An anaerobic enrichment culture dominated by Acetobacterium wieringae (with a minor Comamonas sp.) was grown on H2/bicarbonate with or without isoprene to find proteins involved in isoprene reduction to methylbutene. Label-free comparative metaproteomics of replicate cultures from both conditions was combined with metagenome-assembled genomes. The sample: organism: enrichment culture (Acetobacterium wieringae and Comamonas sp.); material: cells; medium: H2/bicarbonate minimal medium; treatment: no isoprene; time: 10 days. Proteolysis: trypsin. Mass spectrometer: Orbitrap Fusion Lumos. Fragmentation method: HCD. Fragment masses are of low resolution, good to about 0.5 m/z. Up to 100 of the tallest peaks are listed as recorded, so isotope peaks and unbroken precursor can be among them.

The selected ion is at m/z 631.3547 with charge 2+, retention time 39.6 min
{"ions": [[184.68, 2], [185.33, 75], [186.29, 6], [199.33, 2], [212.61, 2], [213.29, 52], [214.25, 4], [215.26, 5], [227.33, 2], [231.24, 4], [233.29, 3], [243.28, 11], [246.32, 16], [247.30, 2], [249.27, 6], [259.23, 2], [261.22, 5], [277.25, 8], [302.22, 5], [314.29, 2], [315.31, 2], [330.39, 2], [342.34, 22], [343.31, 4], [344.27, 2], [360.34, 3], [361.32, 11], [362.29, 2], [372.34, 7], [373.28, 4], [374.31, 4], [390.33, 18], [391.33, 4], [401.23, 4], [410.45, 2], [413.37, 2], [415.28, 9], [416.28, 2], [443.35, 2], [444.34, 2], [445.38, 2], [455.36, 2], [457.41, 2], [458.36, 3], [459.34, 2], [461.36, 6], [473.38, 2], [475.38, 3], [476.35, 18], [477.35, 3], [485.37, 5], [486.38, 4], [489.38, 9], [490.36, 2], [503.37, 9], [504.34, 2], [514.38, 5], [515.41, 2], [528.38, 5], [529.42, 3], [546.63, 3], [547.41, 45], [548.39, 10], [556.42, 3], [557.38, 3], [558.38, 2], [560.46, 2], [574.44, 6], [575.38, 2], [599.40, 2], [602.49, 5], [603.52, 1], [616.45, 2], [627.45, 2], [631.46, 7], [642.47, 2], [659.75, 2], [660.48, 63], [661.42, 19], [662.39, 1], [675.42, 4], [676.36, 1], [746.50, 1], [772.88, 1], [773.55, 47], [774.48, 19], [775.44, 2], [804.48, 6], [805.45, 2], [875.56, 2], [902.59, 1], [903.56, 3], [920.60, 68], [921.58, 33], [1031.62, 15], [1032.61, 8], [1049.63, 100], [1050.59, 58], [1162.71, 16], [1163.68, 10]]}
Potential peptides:
1. VLEFLLADDVK: very high, 99%
Chemical formula: C59H96N12O18
Calculated monoisotopic mass: 1260.6966 Da
Error: -1.4 ppm
Order taken from the database: V10-K11
Interpreted peaks: 246.32 y2 +VK, 361.32 y3 +D, 476.35 y4 +D, 547.41 y5 +A, 660.48 y6 +L, 773.55 y7 +L, 920.60 y8 +F, 1049.63 y9 +E, 1162.71 y10 +L, 213.29 b2 +VL, 342.34 b3 +E, 489.38 b4 +F, 602.49 b5 +L, 458.36 y4-H2O, 903.56 y8-NH3, 1031.62 y9-H2O, 185.33 a2, 314.29 a3, 461.36 a4, 574.44 a5, 362.29 y3 isotope, 477.35 y4 isotope, 490.36 b4 isotope, 548.39 y5 isotope, 603.52 b5 isotope, 661.42 y6 isotope, 774.48 y7 isotope, 921.58 y8 isotope, 1050.59 y9 isotope, 1163.68 y10 isotope